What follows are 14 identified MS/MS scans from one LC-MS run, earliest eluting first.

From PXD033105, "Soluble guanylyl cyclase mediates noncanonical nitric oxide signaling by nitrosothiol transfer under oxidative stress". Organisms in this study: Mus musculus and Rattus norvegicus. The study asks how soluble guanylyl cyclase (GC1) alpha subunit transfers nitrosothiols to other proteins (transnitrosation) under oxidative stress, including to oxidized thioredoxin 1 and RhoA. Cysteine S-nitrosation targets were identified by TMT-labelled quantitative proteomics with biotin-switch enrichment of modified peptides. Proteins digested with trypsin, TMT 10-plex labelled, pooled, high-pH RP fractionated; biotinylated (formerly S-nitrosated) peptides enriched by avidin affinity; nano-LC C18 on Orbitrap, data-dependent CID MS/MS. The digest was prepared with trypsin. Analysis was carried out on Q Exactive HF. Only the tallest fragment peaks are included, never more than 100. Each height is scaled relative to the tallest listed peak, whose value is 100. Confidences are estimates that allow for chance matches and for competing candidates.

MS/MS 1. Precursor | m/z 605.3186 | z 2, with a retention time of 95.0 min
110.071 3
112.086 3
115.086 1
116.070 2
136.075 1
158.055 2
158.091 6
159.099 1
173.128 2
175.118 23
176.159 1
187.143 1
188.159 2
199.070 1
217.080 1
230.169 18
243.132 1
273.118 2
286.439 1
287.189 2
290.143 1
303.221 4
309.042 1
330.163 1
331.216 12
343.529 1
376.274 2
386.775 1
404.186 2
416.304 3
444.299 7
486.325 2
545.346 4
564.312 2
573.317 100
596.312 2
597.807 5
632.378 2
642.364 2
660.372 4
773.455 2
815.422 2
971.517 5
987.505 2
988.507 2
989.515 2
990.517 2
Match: [TMT6plex]-TIESLM[Oxidation]DR
Probability correct: 0.99
Annotation: 573.32 precursor-CH4SO++, 175.12 y1, 230.17 whole tag, 331.22 b1, 444.30 b2, 158.09 y1-NH3, 971.52 b7-CH4SO, 545.35 a3, 660.37 b4, 303.22 a1, 112.09 imm R-NH3, 416.30 a2, 632.38 a4, 815.42 y7-CH4SO, 773.46 b5, 273.12 y2-NH3, 642.36 b4-H2O, 596.31 precursor-H2O++, 290.14 y2, 330.16 int IES

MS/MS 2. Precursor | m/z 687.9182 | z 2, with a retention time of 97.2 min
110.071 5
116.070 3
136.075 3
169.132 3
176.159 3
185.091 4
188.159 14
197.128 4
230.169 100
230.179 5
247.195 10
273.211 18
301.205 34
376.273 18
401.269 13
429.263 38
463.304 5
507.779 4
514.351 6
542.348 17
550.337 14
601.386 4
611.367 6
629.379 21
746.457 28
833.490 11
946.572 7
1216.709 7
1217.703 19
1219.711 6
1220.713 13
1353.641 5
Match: [TMT6plex]-AQLSPVSSK[TMT6plex]
Probability correct: 0.99
Annotation: 230.17 whole tag, 429.26 b2, 301.21 b1, 746.46 y5, 629.38 b4, 273.21 a1, 376.27 y1, 542.35 b3, 550.34 y3, 401.27 a2, 833.49 y6, 946.57 y7, 611.37 b4-H2O, 514.35 a3, 463.30 y2, 601.39 a4, 185.09 int SP, 197.13 int PV, 169.13 int PV-CO

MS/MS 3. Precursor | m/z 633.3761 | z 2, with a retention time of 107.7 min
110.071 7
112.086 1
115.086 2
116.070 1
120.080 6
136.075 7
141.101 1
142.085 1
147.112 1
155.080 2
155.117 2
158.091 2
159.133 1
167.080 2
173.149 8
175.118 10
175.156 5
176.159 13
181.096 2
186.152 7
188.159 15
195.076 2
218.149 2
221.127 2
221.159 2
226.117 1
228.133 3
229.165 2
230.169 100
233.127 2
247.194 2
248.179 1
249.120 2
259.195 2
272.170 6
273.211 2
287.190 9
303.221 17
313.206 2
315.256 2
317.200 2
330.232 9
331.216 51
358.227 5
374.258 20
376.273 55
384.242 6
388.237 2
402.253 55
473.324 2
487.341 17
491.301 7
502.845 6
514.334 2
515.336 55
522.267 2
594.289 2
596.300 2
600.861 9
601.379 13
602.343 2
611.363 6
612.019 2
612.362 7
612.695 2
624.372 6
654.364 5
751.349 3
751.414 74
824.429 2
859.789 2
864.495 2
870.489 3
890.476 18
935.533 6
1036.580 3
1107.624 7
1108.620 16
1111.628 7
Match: [TMT6plex]-TAIPYDK[TMT6plex]
Probability correct: 0.99
Annotation: 230.17 whole tag, 751.41 y4, 515.34 b3, 376.27 y1, 402.25 b2, 331.22 b1, 374.26 a2, 890.48 b6, 487.34 a3, 303.22 a1, 136.08 imm Y, 491.30 y2, 384.24 b2-H2O, 935.53 y6, 624.37 precursor-H2O++, 654.36 y3, 864.50 y5

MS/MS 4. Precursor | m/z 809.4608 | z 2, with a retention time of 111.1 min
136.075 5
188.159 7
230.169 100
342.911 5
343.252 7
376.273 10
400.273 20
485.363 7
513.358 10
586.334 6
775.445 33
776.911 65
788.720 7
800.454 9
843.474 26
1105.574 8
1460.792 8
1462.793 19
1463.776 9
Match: [TMT6plex]-LGISQDSAGPSK[TMT6plex]
Probability correct: 0.90
Annotation: 230.17 whole tag, 775.45 y6, 843.47 b6, 400.27 b2, 513.36 b3, 376.27 y1, 800.45 precursor-H2O++, 485.36 a3, 343.25 b1

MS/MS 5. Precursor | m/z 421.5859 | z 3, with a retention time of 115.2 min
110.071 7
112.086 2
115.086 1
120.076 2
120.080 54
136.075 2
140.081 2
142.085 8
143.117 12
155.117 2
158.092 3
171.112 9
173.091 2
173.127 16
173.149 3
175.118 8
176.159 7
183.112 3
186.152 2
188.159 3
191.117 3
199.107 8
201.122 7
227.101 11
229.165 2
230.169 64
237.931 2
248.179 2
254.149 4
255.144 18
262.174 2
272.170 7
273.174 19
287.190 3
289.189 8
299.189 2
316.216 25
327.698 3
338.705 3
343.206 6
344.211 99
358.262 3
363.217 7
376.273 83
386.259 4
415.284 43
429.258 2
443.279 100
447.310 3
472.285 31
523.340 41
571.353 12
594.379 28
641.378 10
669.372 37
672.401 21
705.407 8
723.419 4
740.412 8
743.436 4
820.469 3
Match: [TMT6plex]-NVPEAFK[TMT6plex]
Probability correct: 0.99
Annotation: 443.28 b2, 344.21 b1, 376.27 y1, 230.17 whole tag, 120.08 imm F, 415.28 a2, 523.34 y2, 669.37 b4, 594.38 y3, 316.22 a1, 227.10 int PE, 641.38 a4, 705.41 y4-H2O, 740.41 b5, 199.11 int PE-CO, 723.42 y4, 358.26 y1-H2O, 820.47 y5, 262.17 y2++

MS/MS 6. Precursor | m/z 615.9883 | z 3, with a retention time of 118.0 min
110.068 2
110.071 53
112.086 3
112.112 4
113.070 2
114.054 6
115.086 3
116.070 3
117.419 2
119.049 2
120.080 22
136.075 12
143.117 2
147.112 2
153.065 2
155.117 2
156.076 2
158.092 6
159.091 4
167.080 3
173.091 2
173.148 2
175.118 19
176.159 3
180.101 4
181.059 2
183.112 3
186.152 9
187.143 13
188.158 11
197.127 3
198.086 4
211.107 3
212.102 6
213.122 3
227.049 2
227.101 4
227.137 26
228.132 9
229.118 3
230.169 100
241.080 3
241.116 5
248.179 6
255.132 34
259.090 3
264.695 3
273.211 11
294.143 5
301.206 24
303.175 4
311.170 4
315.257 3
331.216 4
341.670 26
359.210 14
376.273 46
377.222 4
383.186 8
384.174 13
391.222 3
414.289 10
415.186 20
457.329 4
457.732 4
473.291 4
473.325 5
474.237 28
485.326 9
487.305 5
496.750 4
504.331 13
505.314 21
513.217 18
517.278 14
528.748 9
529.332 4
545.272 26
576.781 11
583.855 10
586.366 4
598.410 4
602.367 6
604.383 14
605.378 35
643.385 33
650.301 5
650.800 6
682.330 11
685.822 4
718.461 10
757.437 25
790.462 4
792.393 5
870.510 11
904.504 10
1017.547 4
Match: [TMT6plex]-EGEHM[Oxidation]INWVEK[TMT6plex]
Probability correct: 0.99
Annotation: 230.17 whole tag, 110.07 imm H, 376.27 y1, 545.27 b3, 341.67 b4++, 505.31 y2, 415.19 b5++, 604.38 y3, 517.28 a3, 359.21 b1, 682.33 b4, 904.50 y5, 528.75 b7++, 487.31 y2-H2O, 159.09 imm W, 331.22 a1, 790.46 y4

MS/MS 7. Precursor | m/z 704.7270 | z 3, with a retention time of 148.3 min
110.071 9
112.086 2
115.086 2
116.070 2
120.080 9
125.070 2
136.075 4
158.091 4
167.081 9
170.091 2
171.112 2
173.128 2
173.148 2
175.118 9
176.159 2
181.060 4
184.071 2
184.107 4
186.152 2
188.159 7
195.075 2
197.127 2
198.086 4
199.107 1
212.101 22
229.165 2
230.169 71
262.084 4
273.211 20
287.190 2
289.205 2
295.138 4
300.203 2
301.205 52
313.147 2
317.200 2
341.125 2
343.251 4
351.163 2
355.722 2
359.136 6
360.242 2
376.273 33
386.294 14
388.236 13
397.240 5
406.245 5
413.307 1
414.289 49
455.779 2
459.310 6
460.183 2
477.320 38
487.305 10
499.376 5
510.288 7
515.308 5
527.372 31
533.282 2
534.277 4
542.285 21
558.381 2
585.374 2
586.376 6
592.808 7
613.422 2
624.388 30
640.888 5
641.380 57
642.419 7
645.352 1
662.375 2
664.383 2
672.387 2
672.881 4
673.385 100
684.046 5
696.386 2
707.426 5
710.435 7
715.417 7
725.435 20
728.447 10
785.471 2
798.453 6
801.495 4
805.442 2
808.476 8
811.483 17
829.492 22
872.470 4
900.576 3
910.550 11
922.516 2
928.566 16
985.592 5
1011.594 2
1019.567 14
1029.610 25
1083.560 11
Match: [TMT6plex]-AIINSTVTPNM[Oxidation]TFTK[TMT6plex]
Probability correct: 0.99
Annotation: 230.17 whole tag, 301.21 b1, 414.29 b2, 477.32 y2, 376.27 y1, 527.37 b3, 624.39 y3, 1029.61 b8, 212.10 int PN, 829.49 b6, 542.29 y7++, 273.21 a1, 725.44 y4, 811.48 b6-H2O, 928.57 b7, 1019.57 y7-CH4SO, 386.29 a2, 1083.56 y7, 910.55 b7-H2O, 728.45 b5, 120.08 imm F, 808.48 y5-CH4SO, 710.44 b5-H2O, 510.29 y7-CH4SO++, 592.81 y8++, 359.14 int PNM[Oxidation], 459.31 y2-H2O, 499.38 a3, 707.43 y4-H2O, 184.11 int PN-CO, 872.47 y5, 262.08 int NM[Oxidation], 801.50 a6, 295.14 int TPN-H2O, 460.18 int TPNM[Oxidation], 533.28 y7-H2O++, 171.11 int TP-CO, 1011.59 b8-H2O, 922.52 y6-CH4SO, 313.15 int TPN, 199.11 int TP

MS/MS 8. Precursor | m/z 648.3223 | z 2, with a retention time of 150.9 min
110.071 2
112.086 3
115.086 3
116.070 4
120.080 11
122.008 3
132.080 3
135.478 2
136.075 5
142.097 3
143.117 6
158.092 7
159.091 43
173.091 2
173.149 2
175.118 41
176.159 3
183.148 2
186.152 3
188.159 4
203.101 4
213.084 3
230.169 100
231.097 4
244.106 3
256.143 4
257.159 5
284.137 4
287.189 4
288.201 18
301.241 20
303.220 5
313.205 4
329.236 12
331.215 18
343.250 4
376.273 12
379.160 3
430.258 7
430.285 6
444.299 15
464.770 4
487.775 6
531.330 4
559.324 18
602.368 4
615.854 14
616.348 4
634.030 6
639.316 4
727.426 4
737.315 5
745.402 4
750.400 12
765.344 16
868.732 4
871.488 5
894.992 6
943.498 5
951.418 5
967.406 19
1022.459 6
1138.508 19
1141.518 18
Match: [TMT6plex]-VTEC[Methylthio]GWAVR
Probability correct: 0.99
Annotation: 230.17 whole tag, 159.09 imm W, 175.12 y1, 301.24 a1, 967.41 y8, 559.32 b3, 765.34 b5, 329.24 b1, 158.09 y1-NH3, 430.29 b2, 1022.46 b7, 257.16 y2-NH3, 737.32 y6, 951.42 b6, 531.33 a3, 639.32 precursor-H2O++, 112.09 imm R-NH3

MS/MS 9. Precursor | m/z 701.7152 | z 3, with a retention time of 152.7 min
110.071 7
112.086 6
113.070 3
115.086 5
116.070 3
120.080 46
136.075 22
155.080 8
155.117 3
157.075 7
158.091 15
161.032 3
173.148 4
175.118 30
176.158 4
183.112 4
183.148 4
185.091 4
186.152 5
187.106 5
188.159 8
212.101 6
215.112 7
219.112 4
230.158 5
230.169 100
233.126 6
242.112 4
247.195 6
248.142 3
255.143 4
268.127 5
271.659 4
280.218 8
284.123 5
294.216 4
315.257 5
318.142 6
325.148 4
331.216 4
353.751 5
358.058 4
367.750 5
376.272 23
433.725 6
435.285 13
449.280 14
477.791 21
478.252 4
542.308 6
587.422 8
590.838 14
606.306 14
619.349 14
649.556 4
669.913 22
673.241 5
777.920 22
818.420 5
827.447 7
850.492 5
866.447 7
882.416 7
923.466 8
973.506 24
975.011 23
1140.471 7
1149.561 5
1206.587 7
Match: [TMT6plex]-K[TMT6plex]FYGPEGPYGVFAGR
Probability correct: 0.99
Annotation: 230.17 whole tag, 120.08 imm F, 175.12 y1, 777.92 b10++, 136.08 imm Y, 477.79 b4++, 158.09 y1-NH3, 449.28 b3++, 619.35 b7++, 590.84 b6++, 587.42 b1, 923.47 y9, 215.11 y2-NH3, 866.45 y8, 827.45 b11++, 1206.59 y12, 318.14 int YGP, 433.73 y8++, 112.09 imm R-NH3, 367.75 b2++, 284.12 int GPE, 1149.56 y11, 294.22 b1++

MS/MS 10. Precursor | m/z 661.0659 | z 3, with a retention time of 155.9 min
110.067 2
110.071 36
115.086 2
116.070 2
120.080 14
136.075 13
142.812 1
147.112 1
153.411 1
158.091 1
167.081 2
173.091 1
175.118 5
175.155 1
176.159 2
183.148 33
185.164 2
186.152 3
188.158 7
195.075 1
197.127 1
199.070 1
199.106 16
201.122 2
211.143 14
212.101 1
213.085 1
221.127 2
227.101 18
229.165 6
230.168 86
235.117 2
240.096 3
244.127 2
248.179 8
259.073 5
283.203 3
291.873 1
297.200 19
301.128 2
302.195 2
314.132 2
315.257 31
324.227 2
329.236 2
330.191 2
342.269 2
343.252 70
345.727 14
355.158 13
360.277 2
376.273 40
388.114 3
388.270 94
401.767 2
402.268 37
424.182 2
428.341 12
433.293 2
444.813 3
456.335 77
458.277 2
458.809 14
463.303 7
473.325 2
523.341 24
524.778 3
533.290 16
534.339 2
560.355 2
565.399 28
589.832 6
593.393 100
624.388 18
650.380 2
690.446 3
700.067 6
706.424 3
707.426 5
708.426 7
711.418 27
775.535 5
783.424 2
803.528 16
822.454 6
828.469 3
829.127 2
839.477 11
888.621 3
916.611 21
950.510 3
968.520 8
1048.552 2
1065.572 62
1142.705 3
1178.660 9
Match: [TMT6plex]-LLHPIIPEQSTFK[TMT6plex]
Probability correct: 0.99
Annotation: 593.39 b3, 230.17 whole tag, 456.34 b2, 343.25 b1, 1065.57 y7, 376.27 y1, 402.27 b5++, 110.07 imm H, 183.15 int PI-CO, 315.26 a1, 565.40 a3, 711.42 y4, 523.34 y2, 916.61 b6, 297.20 b3++, 227.10 int PE, 624.39 y3, 199.11 int PE-CO, 803.53 b5, 533.29 y7++, 458.81 b6++, 345.73 b4++, 211.14 int PI, 120.08 imm F, 355.16 int PEQ, 428.34 a2, 839.48 y5, 1178.66 y8, 968.52 y6, 589.83 y8++, 822.45 y5-NH3, 775.54 a5, 690.45 b4, 888.62 a6, 524.78 y7-NH3++, 950.51 y6-H2O, 1142.71 b8, 1048.55 y7-NH3, 235.12 int HP, 324.23 int PII

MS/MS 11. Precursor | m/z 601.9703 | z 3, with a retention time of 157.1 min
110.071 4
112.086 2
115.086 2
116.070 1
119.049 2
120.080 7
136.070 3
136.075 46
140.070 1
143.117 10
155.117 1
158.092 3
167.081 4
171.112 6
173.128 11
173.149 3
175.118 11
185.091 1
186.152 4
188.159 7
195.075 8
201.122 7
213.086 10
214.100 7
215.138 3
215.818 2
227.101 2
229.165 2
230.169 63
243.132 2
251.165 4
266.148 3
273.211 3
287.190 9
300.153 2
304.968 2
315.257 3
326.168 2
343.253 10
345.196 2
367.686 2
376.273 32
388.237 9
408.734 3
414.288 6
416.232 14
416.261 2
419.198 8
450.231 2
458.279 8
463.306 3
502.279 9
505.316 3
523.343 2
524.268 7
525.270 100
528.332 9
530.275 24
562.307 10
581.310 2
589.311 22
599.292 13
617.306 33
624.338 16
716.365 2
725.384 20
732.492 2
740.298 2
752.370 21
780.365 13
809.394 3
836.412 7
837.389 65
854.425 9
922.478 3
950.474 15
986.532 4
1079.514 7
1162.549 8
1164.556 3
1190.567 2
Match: [TMT6plex]-GENSYGLETVC[Methylthio]K[TMT6plex]
Probability correct: 0.99
Annotation: 525.27 y2, 837.39 b6, 230.17 whole tag, 136.08 imm Y, 617.31 b4, 376.27 y1, 530.28 b3, 589.31 a4, 752.37 a5, 725.38 y4, 624.34 y3, 950.47 b7, 416.23 b2, 599.29 b4-H2O, 780.37 b5, 173.13 int TV-CO, 143.12 int GL-CO, 287.19 b1, 388.24 a2, 854.43 y5, 502.28 a3, 1162.55 b9-H2O, 1079.51 b8, 836.41 y5-H2O, 201.12 int TV, 171.11 int GL, 922.48 a7, 215.14 int LE-CO, 809.39 a6, 300.15 int GLE, 243.13 int LE

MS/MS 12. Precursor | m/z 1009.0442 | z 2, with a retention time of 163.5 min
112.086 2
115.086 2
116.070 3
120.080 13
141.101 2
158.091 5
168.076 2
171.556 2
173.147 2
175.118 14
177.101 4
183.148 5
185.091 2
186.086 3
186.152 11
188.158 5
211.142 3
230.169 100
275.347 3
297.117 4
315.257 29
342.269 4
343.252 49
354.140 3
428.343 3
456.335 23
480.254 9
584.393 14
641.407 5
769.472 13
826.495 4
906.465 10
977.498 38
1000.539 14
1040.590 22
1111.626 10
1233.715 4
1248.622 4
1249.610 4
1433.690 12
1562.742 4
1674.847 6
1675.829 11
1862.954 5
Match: [TMT6plex]-IIQGQGVDAPLSETGFR
Probability correct: 0.99
Annotation: 230.17 whole tag, 343.25 b1, 977.50 y9, 315.26 a1, 456.34 b2, 1040.59 b8, 1000.54 precursor-NH3++, 584.39 b3, 175.12 y1, 769.47 b5, 120.08 imm F, 1433.69 y14, 1111.63 b9, 906.47 y8, 480.25 y4, 1674.85 y16, 183.15 int PL-CO, 158.09 y1-NH3, 641.41 b4, 1248.62 y12, 826.50 b6, 428.34 a2, 186.09 int QG, 211.14 int PL, 112.09 imm R-NH3

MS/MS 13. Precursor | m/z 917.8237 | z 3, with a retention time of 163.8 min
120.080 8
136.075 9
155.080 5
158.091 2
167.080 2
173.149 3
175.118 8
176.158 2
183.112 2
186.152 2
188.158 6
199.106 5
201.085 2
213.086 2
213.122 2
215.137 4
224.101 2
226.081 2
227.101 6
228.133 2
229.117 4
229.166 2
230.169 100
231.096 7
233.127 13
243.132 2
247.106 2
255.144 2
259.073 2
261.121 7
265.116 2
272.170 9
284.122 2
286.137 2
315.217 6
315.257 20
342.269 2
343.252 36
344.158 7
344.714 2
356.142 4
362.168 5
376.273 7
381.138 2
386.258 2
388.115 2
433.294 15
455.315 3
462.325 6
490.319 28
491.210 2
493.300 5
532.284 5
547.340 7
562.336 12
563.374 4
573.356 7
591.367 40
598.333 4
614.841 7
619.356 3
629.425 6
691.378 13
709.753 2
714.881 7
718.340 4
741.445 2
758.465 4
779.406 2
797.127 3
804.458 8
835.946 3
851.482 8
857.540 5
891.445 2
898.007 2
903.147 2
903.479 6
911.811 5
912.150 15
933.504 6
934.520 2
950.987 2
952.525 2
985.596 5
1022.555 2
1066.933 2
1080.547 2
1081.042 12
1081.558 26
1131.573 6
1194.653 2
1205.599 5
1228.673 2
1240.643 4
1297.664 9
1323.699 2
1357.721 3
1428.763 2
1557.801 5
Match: [TMT6plex]-LFTPYTEIEAENEQVEK[TMT6plex]PR
Probability correct: 0.99
Annotation: 230.17 whole tag, 591.37 b3, 343.25 b1, 490.32 b2, 1081.56 b7, 315.26 a1, 912.15 precursor-NH3+++, 233.13 int PY-CO, 1081.04 y16++, 136.08 imm Y, 272.17 y2, 175.12 y1, 851.48 b5, 120.08 imm F, 714.88 y10++, 231.10 int TE, 573.36 b3-H2O, 614.84 y8++, 344.16 int TPY-H2O, 261.12 int PY, 629.43 y3, 1131.57 y17++, 462.33 a2, 315.22 y3++, 362.17 int TPY, 493.30 y6++, 985.60 y6, 199.11 int TP, 1557.80 y11, 857.54 y5, 911.81 precursor-H2O+++, 215.14 int EI-CO, 229.12 int VE, 1240.64 b17++, 758.47 y4, 563.37 a3, 835.95 y12++, 1357.72 y9, 455.32 int K[TMT6plex]P, 952.53 b6, 255.14 y2-NH3, 950.99 y14++, 934.52 b6-H2O, 1228.67 y8, 1323.70 b9, 265.12 int YT, 741.45 y4-NH3, 243.13 int EI, 213.09 int TE-H2O, 1194.65 b8, 1428.76 y10, 201.09 int EA, 228.13 int QV, 247.11 int YT-H2O, 158.09 y1-NH3, 779.41 y11++, 491.21 int PYTE

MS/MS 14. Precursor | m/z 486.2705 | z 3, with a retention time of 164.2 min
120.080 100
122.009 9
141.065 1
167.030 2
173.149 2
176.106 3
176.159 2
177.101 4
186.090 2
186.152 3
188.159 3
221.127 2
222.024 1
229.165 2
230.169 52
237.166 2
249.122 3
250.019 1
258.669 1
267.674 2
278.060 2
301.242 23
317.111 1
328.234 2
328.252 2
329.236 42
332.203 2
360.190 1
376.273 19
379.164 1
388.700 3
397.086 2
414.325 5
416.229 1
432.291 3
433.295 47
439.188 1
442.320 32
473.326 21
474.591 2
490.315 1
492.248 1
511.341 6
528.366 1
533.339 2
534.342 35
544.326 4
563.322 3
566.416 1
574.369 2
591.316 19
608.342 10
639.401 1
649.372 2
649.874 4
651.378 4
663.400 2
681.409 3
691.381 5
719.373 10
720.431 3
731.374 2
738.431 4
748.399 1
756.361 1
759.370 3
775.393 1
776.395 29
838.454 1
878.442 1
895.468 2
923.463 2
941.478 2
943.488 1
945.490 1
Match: [TMT6plex]-VIC[Methylthio]QGFTGK[TMT6plex]
Probability correct: 0.99
Annotation: 120.08 imm F, 230.17 whole tag, 433.30 y2, 329.24 b1, 534.34 y3, 442.32 b2, 776.40 b5, 301.24 a1, 591.32 b3, 376.27 y1, 719.37 b4, 414.33 a2, 691.38 a4, 738.43 y5, 563.32 a3, 759.37 b5-NH3, 249.12 int FT, 681.41 y4, 923.46 b6, 895.47 a6, 663.40 y4-H2O, 221.13 int FT-CO, 278.06 int C[Methylthio]Q, 267.67 y3++, 332.20 y4-H2O++, 748.40 a5, 258.67 y3-H2O++